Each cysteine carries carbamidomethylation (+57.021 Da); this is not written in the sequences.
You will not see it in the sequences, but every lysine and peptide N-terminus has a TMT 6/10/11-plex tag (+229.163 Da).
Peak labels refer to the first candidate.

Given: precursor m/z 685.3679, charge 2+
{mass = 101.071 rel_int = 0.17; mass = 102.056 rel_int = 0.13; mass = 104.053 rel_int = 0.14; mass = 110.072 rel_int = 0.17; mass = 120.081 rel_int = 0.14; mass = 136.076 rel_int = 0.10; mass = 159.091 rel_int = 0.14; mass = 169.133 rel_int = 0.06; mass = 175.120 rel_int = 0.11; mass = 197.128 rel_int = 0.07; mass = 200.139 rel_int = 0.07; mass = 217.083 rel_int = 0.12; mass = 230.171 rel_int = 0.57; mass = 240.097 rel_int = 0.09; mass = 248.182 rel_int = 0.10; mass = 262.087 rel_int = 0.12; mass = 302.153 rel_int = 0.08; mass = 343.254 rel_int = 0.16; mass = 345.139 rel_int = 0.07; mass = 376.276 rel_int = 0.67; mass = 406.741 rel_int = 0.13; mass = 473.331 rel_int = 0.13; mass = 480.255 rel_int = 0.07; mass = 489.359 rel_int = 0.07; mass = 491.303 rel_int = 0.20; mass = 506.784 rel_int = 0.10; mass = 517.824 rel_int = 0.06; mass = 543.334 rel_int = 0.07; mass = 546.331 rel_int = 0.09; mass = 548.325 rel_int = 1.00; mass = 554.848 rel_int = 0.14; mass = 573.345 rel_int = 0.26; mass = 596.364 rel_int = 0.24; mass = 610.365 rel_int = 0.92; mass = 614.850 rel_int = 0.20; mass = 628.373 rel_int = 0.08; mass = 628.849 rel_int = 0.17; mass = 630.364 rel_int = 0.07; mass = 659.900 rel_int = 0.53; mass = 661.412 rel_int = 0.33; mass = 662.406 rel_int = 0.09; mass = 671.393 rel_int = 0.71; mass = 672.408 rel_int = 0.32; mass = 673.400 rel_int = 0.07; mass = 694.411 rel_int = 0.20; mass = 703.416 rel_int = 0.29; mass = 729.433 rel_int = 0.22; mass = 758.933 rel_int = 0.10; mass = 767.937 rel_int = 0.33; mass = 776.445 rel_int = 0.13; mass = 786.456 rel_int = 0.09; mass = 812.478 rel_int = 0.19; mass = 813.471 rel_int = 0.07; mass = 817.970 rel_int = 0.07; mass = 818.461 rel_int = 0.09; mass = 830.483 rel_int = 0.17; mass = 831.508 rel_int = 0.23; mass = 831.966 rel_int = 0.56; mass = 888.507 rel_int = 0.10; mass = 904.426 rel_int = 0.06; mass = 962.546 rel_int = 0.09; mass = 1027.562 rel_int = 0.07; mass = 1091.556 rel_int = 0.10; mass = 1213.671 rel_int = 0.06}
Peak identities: 102.056 Imm-E | 104.053 Imm-M | 120.081 Imm-F | 230.171 whole tag | 343.254 b1 | 573.345 b3 | 672.408 b4 | 729.433 b5 | 812.478 b6-H2O | 830.483 b6 | 1027.562 b8-CH4SO | 1091.556 b8
Rank 1: ITEVGTM[Oxidation]NLF [0.35]; else LTEVGTM[Oxidation]NIF [0.35]
Precursor neutral mass: 1368.721 Da

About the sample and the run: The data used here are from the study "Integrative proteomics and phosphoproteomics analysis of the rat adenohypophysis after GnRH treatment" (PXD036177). The sample comes from Rattus norvegicus. For digestion, trypsin was used. Spectra from Q Exactive HF, fragmentation method HCD.